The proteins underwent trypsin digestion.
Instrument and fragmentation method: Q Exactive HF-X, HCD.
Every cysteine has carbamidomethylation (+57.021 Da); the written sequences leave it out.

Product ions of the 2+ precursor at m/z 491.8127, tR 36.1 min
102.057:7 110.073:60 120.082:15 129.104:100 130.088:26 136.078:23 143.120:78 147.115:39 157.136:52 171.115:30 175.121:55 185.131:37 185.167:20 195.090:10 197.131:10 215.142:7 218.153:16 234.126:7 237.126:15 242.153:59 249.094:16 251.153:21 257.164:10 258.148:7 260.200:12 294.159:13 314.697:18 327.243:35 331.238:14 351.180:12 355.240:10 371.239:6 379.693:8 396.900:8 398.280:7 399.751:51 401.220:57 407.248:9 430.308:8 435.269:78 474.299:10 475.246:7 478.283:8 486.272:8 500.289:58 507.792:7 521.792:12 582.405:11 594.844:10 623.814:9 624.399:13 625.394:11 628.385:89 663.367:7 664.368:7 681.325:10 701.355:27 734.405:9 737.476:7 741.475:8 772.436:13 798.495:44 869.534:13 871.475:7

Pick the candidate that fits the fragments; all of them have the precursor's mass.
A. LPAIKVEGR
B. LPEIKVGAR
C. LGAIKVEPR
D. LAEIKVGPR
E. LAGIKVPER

E, LAGIKVPER.

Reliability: 0.99
Peak assignments: [(628.385, "y5"), (435.269, "y8 2+"), (242.153, "b3"), (500.289, "y4"), (401.220, "y3"), (175.121, "y1"), (157.136, "a2"), (399.751, "y7 2+"), (798.495, "y7"), (185.131, "b2"), (327.243, "a4"), (314.697, "y5 2+"), (869.534, "y8"), (582.405, "b6"), (197.131, "VP internal"), (355.240, "b4"), (741.475, "y6"), (398.280, "GIKV internal"), (102.057, "E immonium"), (371.239, "y6 2+")]
Further peaks fit a co-eluting peptide: AVLHNQALGHVLAK/3 at m/z 490.96, with y1 147.115, b2 171.115, y2 218.153, y3 331.238, y4 430.308, b6 663.367, b7 734.405, y7 737.476